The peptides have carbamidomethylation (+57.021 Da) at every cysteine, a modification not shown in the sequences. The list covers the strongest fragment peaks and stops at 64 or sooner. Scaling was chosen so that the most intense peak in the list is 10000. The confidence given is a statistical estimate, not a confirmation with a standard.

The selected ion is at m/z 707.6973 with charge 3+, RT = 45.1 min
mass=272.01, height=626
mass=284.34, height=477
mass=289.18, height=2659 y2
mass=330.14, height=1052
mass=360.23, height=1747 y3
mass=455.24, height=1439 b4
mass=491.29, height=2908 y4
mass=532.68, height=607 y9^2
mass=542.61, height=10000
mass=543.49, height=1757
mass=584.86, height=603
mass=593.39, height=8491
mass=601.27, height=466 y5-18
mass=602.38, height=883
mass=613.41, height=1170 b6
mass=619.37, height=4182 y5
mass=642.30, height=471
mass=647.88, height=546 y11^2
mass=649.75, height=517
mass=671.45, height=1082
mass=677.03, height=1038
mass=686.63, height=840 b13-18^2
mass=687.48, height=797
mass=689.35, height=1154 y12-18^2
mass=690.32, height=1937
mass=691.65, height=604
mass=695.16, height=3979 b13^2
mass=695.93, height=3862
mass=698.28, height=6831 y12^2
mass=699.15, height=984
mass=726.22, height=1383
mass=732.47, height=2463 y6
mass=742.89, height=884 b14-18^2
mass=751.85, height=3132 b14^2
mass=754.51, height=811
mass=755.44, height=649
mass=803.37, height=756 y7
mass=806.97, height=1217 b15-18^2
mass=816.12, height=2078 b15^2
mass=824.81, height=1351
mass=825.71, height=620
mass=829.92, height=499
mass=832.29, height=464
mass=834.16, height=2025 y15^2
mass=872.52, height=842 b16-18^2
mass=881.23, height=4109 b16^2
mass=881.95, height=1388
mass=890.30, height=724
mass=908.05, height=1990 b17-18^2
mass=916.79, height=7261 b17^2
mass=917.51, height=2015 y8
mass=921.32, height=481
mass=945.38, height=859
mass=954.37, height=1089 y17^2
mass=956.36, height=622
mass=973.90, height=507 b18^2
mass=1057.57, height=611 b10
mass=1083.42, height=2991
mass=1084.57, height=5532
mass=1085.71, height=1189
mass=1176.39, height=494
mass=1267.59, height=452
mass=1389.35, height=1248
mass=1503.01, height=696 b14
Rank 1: VNQIGTLTETFNAIQMANR
How sure: 0.99
Formula: C90H149N27O30S
Calculated monoisotopic mass: 2120.0684 Da
Precursor mass error: +0.8 ppm
Intensity explained: 51%
Cleavages seen: 14 of 18
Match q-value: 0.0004
Protein's organism: Anaerotignum neopropionicum

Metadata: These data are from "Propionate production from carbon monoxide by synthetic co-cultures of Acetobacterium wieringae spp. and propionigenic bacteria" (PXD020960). The study covers Acetobacterium wieringae and Anaerotignum neopropionicum DSM 3847. Conditions of this sample: strain: Acetobacterium wieringae strain JM + Anaerotignum neopropionicum DSM 3847; material: cell pellet; treatment: carbon monoxide with 20 mM acetate; medium: basal medium with 1 mM formate, 0.1 g/L yeast extract, 20 mM acetate, CO/N2/CO2 (50:30:20) headspace; time: day 15; extract: SDS lysate, in-gel trypsin digest; fraction: gel slice 2. Proteins were proteolysed with trypsin. The fragmentation method was CID, and the measurements were made on LTQ Orbitrap. Expect fragment mass errors of up to 0.5 m/z.